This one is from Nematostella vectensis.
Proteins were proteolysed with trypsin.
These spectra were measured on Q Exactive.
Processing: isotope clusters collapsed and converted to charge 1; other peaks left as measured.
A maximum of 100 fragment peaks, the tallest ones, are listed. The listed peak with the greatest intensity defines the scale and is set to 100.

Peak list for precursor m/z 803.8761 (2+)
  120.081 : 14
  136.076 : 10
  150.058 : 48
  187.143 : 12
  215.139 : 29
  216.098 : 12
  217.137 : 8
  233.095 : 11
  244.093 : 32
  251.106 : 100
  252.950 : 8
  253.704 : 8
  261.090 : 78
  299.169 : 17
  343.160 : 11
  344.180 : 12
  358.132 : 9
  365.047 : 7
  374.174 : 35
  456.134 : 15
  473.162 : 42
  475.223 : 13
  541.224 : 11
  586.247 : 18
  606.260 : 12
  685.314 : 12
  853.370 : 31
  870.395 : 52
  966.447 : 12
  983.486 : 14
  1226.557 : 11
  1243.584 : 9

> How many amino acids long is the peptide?
14 residues in total.

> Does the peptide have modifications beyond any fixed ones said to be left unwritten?
No, there is none to report.

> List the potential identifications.
NENDIVNAIMELTM
Certainty: firm, 99%

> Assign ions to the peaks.
y1 150.06 | int LT-28 187.14 | int LT 215.14 | a2 216.10 | y2-18 233.10 | b2 244.09 | y2 251.11 | int ME 261.09 | int NAI 299.17 | int NDI 343.16 | int ELT 344.18 | b3 358.13 | int IME 374.17 | b4-17 456.13 | b4 473.16 | y4-18 475.22 | b5 586.25 | y5-18 606.26 | b6 685.31 | b8-17 853.37 | b8 870.40 | b9-17 966.45 | b9 983.49

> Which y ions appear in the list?
y1 and y2.

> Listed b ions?
b2, b3, b4, b5, b6, b8 and b9.